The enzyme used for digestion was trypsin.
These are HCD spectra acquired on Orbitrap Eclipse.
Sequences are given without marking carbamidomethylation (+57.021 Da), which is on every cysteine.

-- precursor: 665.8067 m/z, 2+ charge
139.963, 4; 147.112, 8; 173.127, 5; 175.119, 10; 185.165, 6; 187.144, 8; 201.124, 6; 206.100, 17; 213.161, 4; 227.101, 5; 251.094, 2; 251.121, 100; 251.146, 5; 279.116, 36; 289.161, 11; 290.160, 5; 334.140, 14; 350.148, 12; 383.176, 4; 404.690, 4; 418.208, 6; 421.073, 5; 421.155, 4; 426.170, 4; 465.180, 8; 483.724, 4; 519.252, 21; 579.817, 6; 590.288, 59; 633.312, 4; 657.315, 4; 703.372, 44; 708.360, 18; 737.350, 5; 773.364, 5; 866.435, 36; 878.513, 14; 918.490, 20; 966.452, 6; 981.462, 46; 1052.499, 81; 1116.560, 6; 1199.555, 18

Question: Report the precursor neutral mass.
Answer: The expression (m/z − 1.00728) × 2 evaluates to 1329.599 Da.

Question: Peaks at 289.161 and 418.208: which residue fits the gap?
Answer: Here the gap is 129.047, a match for glutamate (E) with its residue mass of 129.043.

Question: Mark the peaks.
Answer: y1 +R (175.119); y2 +N (289.161); y3 +E (418.208); y4 +T (519.252); y5 +A (590.288); y6 +L (703.372); y7 +Y (866.435); y8 +D (981.462); y9 +A (1052.499); b2 +MF (279.116); b4 +AD (465.180); a2 (251.121); int FAD (334.140)

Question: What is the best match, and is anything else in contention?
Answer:
1) MFADYLATENR, 99%

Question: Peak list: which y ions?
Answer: y1, y2, y3, y4, y5, y6, y7, y8 and y9.

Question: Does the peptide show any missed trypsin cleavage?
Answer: None present.

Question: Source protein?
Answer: Coatomer subunit epsilon (COPE, Q60445), residues 86 to 96; the same sequence is also encoded elsewhere (other genes: 1).

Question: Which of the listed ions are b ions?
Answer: b2 and b4.